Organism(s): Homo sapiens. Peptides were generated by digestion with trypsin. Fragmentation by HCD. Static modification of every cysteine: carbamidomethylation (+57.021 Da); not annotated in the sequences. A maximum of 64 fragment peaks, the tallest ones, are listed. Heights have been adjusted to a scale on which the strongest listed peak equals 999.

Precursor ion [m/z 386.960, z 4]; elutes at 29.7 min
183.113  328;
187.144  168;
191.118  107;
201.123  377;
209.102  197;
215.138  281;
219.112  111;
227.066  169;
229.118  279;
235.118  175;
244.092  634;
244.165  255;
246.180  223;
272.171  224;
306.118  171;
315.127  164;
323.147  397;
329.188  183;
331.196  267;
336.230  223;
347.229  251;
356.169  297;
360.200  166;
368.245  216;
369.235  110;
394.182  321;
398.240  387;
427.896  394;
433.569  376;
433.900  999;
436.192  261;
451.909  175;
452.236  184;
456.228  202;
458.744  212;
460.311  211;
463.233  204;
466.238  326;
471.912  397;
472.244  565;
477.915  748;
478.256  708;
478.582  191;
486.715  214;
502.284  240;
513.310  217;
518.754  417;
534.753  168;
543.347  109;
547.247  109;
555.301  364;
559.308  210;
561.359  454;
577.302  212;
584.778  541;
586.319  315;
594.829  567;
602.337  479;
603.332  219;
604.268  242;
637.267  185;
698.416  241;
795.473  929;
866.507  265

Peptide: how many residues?
Its length is 14 residues.

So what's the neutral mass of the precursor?
The m/z less the proton mass (1.00728), all multiplied by 4, is 1543.811 Da.

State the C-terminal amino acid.
Lysine (K).

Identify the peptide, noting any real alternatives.
LDQANHAPHTLTVK 0.99

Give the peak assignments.
mz,ion
246.180,y2 +VK
347.229,y3 +T
460.311,y4 +L
561.359,y5 +T
698.416,y6 +H
795.473,y7 +P
398.240,y7²⁺
866.507,y8 +A
502.284,y9²⁺ +H
559.308,y10²⁺ +N
594.829,y11²⁺ +A
477.915,y13³⁺ +DQ
229.118,b2 +LD
543.347,y5-H2O
586.319,y11-NH3²⁺
201.123,a2
315.127,int(DQA)
323.147,int(ANH)
394.182,int(ANHA)

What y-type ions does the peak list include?
y2, y3, y4, y5, y6, y7, y8, y9, y10, y11 and y13.

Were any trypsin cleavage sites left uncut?
No, none.

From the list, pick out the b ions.
b2.

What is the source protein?
Protocadherin Fat 2 (FAT2, Q9NYQ8), residues 1618 to 1631.